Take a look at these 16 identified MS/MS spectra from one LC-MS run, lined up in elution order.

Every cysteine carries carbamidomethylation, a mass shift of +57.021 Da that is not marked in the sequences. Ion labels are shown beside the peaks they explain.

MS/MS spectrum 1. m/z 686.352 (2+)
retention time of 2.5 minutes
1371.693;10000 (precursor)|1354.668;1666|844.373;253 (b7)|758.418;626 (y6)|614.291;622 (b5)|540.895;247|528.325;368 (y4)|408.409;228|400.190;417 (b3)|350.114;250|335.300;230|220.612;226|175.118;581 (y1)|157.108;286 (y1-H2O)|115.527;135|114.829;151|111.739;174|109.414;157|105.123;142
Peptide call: RQDVDTEPQKR
Confidence: 90%

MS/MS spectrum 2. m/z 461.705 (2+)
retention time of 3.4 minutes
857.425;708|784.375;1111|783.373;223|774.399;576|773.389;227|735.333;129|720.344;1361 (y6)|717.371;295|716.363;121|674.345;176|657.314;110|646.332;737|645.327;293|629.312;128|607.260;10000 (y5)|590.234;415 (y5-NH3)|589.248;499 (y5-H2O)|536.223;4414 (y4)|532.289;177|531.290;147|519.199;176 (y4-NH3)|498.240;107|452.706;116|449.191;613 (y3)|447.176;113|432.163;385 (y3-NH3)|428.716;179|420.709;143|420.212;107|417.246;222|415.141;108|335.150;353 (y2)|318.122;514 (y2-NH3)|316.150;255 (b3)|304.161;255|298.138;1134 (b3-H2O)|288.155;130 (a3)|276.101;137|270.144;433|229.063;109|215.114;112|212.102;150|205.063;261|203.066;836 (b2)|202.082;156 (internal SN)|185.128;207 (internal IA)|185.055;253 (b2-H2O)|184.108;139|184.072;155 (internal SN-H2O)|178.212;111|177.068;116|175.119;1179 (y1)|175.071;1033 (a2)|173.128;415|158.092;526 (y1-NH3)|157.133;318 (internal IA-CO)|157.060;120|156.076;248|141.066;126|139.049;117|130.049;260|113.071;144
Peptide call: DSIASNCR
Confidence: 99%

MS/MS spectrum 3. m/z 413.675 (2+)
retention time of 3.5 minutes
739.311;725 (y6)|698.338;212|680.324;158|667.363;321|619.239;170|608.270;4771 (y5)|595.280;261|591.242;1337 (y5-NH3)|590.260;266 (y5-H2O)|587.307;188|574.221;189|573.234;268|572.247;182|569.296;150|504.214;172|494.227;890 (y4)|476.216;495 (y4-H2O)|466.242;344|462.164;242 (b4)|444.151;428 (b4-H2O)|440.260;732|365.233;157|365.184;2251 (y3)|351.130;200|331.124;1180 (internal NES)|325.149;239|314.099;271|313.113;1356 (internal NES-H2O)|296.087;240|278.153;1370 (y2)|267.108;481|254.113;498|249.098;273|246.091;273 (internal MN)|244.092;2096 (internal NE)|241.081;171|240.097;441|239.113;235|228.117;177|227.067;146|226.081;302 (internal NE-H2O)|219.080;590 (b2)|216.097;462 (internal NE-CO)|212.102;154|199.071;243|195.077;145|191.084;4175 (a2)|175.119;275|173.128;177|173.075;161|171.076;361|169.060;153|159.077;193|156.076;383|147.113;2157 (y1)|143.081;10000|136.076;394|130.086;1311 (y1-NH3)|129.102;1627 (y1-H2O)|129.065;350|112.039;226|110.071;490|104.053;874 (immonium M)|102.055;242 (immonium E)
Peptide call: SMNESMK
Confidence: 99%

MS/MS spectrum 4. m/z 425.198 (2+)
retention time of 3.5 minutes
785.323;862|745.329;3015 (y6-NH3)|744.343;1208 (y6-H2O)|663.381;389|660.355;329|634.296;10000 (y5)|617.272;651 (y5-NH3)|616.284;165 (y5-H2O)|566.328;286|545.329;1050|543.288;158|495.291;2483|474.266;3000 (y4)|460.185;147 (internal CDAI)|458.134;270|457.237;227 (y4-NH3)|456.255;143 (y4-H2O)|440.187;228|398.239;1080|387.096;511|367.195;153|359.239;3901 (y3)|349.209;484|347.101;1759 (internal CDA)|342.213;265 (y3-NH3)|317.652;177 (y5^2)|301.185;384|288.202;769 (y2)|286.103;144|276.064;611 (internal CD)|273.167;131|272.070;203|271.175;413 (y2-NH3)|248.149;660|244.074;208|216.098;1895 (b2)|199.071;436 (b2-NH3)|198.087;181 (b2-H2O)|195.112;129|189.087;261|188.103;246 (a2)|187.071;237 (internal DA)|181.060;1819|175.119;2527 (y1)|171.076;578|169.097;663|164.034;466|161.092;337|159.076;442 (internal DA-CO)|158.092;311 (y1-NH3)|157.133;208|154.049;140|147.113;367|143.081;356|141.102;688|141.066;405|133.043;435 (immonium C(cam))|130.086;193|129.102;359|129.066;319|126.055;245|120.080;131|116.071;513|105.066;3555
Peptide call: SQCDAIR
Confidence: 99%

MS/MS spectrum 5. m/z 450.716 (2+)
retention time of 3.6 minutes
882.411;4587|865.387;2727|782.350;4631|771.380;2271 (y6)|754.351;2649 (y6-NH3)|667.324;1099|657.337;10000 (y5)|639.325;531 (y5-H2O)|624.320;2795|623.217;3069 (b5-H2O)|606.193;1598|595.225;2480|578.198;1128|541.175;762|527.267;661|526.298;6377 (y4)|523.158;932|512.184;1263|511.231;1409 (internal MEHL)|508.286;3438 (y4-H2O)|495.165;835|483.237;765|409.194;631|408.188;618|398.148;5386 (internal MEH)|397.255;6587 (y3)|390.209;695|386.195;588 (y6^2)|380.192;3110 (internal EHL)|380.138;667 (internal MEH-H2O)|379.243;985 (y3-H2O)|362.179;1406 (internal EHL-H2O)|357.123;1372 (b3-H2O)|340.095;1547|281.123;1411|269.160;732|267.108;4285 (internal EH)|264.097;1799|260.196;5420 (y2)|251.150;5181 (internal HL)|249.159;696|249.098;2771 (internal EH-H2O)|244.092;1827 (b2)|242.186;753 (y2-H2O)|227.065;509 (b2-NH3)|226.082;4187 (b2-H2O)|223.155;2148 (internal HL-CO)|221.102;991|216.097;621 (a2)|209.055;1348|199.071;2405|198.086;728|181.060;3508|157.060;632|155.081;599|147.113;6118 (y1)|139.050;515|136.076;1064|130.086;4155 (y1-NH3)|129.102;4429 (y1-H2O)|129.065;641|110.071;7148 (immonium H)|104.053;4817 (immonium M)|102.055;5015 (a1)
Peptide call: ENMEHLK
Confidence: 99%

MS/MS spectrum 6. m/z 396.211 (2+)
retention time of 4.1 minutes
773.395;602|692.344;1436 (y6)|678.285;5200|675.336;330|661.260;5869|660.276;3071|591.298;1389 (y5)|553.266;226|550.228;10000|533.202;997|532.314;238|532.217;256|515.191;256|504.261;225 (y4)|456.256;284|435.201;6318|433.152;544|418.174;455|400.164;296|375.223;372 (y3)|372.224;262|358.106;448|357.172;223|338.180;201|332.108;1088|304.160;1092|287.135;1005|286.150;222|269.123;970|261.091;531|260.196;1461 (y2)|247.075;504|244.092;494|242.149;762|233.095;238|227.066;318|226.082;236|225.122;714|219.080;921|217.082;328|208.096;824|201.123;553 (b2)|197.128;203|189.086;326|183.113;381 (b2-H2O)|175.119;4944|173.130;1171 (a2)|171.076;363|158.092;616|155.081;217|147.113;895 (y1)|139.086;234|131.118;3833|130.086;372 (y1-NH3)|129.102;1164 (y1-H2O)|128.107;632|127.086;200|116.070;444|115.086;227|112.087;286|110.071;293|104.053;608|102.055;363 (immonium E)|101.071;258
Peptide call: VTSEDLK
Confidence: 85%

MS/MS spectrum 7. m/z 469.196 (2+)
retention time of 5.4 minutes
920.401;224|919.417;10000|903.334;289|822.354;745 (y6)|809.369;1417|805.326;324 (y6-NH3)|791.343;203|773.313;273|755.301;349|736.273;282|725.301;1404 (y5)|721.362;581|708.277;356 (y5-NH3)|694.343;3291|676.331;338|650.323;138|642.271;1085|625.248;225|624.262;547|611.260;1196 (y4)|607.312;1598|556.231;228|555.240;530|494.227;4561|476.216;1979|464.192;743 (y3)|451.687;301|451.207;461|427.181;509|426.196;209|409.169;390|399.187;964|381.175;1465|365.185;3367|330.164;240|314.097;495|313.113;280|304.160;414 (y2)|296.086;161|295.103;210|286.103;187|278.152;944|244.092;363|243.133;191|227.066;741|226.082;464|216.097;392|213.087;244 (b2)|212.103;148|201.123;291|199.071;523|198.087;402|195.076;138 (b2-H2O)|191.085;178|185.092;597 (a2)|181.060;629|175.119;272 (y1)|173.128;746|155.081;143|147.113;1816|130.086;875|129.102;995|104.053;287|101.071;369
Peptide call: DPNFCER
Confidence: 90%

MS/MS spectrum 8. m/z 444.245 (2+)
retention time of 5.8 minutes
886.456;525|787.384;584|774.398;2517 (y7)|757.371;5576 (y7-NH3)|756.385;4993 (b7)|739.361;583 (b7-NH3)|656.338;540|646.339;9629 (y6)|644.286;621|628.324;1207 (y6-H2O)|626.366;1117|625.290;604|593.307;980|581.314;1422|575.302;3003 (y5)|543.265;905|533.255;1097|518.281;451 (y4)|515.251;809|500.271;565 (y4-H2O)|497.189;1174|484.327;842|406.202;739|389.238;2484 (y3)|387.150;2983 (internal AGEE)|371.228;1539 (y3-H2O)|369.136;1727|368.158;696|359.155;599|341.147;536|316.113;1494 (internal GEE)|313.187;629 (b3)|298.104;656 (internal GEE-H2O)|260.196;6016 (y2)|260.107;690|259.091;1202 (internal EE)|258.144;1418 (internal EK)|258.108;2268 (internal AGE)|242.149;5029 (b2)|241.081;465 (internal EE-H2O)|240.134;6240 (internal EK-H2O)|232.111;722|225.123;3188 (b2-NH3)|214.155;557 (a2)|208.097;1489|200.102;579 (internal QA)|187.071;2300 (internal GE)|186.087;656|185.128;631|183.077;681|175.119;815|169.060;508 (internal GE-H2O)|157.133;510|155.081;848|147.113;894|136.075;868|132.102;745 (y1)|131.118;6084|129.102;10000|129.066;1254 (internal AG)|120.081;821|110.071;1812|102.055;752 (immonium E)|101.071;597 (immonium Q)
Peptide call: IQAGEEKL
Confidence: 99%

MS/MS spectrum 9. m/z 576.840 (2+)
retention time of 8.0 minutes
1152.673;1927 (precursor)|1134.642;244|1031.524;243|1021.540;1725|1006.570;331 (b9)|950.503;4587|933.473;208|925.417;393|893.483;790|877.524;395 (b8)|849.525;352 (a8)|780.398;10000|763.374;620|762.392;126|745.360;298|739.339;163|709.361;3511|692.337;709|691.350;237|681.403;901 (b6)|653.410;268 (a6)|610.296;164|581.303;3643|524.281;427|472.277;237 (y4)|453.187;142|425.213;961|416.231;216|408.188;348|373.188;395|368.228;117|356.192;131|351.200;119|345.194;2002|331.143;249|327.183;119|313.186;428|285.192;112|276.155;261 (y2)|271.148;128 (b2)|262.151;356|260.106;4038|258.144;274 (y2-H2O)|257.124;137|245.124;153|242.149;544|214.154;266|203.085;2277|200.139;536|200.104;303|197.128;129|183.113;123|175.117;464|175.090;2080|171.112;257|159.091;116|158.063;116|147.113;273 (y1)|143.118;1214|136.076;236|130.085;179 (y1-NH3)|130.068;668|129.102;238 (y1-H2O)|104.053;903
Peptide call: RNPLSLPVEK
Confidence: 90%

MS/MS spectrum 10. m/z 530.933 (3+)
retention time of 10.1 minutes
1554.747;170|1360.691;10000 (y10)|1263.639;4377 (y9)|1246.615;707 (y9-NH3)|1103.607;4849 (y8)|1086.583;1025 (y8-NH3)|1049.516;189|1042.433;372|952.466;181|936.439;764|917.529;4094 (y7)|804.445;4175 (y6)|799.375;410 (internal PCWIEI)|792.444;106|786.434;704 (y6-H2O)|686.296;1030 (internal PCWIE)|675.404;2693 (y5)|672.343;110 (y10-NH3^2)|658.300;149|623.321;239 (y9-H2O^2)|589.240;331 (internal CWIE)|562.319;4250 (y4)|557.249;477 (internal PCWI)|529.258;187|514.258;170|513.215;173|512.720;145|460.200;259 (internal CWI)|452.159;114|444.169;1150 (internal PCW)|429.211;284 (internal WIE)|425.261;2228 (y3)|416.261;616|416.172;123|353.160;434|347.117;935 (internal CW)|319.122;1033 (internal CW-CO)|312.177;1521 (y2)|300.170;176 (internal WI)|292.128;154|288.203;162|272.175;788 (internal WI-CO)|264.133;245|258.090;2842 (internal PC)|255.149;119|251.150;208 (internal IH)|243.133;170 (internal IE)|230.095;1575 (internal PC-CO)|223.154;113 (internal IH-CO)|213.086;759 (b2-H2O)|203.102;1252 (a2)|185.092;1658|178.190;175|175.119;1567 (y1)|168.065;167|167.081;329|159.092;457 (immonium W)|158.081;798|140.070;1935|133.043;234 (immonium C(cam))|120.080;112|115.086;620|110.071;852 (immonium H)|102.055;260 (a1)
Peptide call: ETPCWIEIHLHR
Confidence: 99%

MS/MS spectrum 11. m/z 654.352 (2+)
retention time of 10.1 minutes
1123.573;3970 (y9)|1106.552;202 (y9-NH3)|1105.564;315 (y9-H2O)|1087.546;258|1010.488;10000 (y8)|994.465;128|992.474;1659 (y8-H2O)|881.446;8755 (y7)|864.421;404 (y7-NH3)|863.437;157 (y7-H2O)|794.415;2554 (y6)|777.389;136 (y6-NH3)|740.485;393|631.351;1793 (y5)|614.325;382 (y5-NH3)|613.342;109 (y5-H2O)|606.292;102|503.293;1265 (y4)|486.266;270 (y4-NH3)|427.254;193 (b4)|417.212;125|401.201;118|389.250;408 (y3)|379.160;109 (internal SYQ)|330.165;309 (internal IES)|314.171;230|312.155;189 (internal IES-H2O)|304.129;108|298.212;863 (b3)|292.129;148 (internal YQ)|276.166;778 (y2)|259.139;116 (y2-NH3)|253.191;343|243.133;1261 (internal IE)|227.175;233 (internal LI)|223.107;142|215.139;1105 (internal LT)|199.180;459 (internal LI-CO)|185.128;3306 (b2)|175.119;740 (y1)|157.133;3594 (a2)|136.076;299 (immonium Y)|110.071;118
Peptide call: ALIESYQNLTR
Confidence: 99%

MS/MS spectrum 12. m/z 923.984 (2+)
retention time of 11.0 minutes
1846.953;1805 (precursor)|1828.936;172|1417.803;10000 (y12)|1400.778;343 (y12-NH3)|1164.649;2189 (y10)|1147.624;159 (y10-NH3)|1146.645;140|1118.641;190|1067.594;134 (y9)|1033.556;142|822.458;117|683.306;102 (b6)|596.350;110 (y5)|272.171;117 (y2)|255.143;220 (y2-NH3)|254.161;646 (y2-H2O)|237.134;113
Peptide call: ENADPRPPVQFPNLPR
Confidence: 90%

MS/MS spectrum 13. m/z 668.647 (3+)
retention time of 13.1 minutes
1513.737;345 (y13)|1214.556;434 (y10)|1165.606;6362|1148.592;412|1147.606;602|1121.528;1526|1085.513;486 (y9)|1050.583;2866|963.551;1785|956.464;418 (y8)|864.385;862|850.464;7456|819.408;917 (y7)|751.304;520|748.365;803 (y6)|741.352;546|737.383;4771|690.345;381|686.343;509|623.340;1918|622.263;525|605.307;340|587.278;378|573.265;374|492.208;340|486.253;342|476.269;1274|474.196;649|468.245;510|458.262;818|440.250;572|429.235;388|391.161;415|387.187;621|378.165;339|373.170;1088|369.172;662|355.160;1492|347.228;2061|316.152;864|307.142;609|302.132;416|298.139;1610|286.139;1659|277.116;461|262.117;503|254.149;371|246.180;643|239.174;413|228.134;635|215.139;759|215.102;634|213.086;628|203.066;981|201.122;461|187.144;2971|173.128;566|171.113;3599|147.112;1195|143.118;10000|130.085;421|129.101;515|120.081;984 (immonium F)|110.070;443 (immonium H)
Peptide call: FPDMSVIEEHANWSVSR
Confidence: 90%

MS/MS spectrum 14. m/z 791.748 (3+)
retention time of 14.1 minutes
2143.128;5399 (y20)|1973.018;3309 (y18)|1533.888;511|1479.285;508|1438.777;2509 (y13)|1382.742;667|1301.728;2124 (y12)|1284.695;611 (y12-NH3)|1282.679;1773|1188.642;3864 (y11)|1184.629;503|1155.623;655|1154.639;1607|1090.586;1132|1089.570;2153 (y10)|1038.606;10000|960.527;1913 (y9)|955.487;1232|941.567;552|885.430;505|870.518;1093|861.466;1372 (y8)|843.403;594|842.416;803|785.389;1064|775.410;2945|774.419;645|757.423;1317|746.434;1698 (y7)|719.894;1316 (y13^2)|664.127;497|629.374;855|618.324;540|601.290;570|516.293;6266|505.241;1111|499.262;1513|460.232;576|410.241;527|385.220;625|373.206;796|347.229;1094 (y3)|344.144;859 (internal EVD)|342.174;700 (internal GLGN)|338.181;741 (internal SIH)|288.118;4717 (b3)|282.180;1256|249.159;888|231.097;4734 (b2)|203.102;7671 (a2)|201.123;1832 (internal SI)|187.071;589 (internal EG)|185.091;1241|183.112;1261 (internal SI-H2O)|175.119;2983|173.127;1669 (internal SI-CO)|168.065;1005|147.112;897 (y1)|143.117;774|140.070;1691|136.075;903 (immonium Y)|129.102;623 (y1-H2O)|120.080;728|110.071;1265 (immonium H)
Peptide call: TEGLGNYSIHLVEVDTQGLSLK
Confidence: 99%

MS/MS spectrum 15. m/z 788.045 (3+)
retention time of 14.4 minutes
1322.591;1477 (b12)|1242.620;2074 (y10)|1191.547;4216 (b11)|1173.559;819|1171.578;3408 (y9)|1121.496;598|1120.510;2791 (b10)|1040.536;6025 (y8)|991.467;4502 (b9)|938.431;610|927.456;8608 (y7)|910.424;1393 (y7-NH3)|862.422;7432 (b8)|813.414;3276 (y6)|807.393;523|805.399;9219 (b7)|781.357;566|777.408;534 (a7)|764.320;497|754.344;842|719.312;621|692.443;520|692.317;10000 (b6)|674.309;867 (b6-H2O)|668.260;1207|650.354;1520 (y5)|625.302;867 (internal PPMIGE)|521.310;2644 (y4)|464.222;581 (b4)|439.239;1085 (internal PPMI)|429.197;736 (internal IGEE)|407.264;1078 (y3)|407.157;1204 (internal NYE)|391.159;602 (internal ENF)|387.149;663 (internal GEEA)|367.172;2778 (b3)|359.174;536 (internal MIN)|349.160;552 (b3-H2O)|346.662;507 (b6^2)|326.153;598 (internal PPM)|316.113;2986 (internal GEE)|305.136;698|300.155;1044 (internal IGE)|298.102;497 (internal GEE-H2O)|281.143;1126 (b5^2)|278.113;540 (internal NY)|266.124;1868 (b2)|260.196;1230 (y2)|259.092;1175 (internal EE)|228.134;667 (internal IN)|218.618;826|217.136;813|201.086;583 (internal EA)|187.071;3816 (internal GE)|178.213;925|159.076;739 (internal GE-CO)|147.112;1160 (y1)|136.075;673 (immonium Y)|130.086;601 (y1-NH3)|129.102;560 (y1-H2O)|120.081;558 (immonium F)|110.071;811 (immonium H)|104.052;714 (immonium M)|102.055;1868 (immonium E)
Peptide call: HQTPPMIGEEAMINYENFLK
Confidence: 99%

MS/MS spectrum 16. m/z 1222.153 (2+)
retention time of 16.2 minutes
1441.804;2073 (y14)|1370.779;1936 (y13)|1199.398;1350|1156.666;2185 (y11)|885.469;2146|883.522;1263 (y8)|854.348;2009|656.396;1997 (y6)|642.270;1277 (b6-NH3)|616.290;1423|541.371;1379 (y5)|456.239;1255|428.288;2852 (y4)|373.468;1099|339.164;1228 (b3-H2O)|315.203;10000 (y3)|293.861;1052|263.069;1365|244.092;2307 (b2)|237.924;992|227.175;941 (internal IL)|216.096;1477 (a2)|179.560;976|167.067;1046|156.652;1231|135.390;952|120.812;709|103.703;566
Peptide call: QDLSNTTELATISSVNIDILPAK
Confidence: 90%

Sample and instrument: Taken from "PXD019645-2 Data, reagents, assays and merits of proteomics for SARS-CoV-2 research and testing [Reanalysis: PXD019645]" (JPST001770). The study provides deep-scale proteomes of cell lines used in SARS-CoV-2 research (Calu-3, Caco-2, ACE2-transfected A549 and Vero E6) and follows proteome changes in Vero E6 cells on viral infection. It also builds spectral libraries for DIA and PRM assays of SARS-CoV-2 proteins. The protease here was trypsin. Acquisition was done on Orbitrap Fusion Lumos.